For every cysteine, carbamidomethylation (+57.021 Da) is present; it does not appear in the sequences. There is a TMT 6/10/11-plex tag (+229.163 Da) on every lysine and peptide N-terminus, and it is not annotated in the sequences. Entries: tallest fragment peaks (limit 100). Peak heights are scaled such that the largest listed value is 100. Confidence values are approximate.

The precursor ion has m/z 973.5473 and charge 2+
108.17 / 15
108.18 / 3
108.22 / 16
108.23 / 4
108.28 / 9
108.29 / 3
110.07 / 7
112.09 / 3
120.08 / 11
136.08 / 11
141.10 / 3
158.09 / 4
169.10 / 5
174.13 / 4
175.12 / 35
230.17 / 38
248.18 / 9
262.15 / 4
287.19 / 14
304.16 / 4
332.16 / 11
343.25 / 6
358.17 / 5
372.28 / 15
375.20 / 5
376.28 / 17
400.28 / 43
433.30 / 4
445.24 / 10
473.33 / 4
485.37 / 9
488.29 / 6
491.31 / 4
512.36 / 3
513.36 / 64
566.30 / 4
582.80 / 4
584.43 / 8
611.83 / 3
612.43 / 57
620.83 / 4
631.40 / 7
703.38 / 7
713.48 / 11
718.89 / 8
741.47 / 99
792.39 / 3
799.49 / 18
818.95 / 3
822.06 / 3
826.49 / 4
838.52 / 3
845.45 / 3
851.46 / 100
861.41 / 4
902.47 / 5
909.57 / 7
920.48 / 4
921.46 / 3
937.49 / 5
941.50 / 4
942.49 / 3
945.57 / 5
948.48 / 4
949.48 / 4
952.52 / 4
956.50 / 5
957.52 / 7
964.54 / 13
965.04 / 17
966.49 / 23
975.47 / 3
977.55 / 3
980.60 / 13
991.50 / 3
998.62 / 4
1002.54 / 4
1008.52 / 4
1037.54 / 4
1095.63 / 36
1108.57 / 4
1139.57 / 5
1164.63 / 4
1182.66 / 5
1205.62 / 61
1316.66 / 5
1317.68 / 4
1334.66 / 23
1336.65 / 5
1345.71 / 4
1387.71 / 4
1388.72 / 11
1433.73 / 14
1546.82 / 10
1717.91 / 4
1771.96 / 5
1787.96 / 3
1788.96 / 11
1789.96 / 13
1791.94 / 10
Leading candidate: GLLVEPAAN[Deamidated]SYLLAER [high]
Modified residues: deamidation on N9 | Theoretical neutral mass: 1945.0723 Da | Mass error: +4.0 ppm | Intensity explained: 69% | Bonds covered: 15 of 15 | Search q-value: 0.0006 | Protein match: Protein-glutamine gamma-glutamyltransferase 2 (Tgm2, Q9WVJ6) | Protein's organism: Rattus norvegicus | Measured neutral mass: 1945.080 Da | Stretches of unproven order: none
Labelled peaks: 112.09 -> imm(R-NH3); 136.08 -> imm(Y); 141.10 -> internal PA-CO; 158.09 -> y1-NH3; 169.10 -> internal PA; 175.12 -> y1; 230.17 -> tag ion; 287.19 -> b1; 304.16 -> y2; 358.17 -> y3-NH3; 372.28 -> a2; 375.20 -> y3; 400.28 -> b2; 485.37 -> a3; 488.29 -> y4; 513.36 -> b3; 584.43 -> a4; 612.43 -> b4; 713.48 -> a5; 741.47 -> b5; 838.52 -> b6; 851.46 -> y7; 909.57 -> b7; 948.48 -> y8-H2O; 949.48 -> y8-H2O isotope; 964.54 -> p-H2O^2+; 965.04 -> p-NH3^2+; 966.49 -> y8; 980.60 -> b8; 1095.63 -> b9; 1108.57 -> y10; 1182.66 -> b10; 1205.62 -> y11; 1316.66 -> y12-H2O; 1334.66 -> y12; 1345.71 -> b11; 1433.73 -> y13; 1546.82 -> y14; 1771.96 -> b15

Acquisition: Organism(s): Rattus norvegicus. Conditions of this sample: material: adenohypophysis; multiplexed conditions: negative control and GnRH (gonadorelin) treated. The peptides come from proteins digested with trypsin. How were the spectra acquired? On Q Exactive HF, using HCD.